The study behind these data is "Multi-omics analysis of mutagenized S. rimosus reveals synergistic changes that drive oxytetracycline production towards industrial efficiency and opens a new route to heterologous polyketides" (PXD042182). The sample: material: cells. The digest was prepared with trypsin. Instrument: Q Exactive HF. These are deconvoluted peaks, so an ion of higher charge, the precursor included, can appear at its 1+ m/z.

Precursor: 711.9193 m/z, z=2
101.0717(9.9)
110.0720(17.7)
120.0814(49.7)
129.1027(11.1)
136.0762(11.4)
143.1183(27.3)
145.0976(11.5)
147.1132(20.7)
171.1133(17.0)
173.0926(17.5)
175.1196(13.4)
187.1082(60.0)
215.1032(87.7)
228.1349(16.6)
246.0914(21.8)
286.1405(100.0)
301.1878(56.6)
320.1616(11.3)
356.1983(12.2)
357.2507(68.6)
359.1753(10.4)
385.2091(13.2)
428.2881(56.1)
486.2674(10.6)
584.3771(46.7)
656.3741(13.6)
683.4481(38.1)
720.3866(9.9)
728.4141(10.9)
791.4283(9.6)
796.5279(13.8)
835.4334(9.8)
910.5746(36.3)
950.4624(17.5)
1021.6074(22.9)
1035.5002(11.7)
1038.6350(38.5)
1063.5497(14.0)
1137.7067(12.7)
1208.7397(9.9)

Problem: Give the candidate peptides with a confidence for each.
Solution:
#1 DVAVQNLVGVAPLK (confidence 99%)

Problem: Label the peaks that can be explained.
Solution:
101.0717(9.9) [Imm-Q]
110.0720(17.7) [?]
120.0814(49.7) [?]
129.1027(11.1) [y_1-H2O]
136.0762(11.4) [?]
143.1183(27.3) [internal VA-CO]
145.0976(11.5) [?]
147.1132(20.7) [y_1]
171.1133(17.0) [internal VA]
173.0926(17.5) [?]
175.1196(13.4) [?]
187.1082(60.0) [a_2]
215.1032(87.7) [b_2]
228.1349(16.6) [internal VQ]
246.0914(21.8) [?]
286.1405(100.0) [b_3]
301.1878(56.6) [?]
320.1616(11.3) [?]
356.1983(12.2) [?]
357.2507(68.6) [y_3]
359.1753(10.4) [?]
385.2091(13.2) [b_4]
428.2881(56.1) [y_4]
486.2674(10.6) [?]
584.3771(46.7) [y_6]
656.3741(13.6) [?]
683.4481(38.1) [y_7]
720.3866(9.9) [?]
728.4141(10.9) [?]
791.4283(9.6) [?]
796.5279(13.8) [y_8]
835.4334(9.8) [?]
910.5746(36.3) [y_9]
950.4624(17.5) [?]
1021.6074(22.9) [y_10-NH3]
1035.5002(11.7) [?]
1038.6350(38.5) [y_10]
1063.5497(14.0) [?]
1137.7067(12.7) [y_11]
1208.7397(9.9) [y_12]